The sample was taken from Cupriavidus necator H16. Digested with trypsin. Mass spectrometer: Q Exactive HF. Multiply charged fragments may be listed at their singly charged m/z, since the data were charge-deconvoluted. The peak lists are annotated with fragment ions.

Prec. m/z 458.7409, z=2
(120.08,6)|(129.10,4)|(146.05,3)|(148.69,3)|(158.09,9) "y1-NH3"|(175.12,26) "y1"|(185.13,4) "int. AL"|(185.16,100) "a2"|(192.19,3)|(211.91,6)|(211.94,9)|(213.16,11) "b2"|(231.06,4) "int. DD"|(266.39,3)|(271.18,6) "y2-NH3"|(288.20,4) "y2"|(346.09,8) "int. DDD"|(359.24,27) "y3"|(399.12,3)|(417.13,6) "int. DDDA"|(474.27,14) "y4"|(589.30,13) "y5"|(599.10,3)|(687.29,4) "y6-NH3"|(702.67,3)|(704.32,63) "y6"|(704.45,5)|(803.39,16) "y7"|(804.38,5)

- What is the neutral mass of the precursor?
  (m/z − 1.00728) × 2 = 915.467 Da.

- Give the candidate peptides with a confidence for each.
  LVDDDALR
How sure: near certain
Next best: n/a

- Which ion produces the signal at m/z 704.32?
  For m/z 704.32, the assignment is y6: the last 6 residues (DDDALR), charge 1+.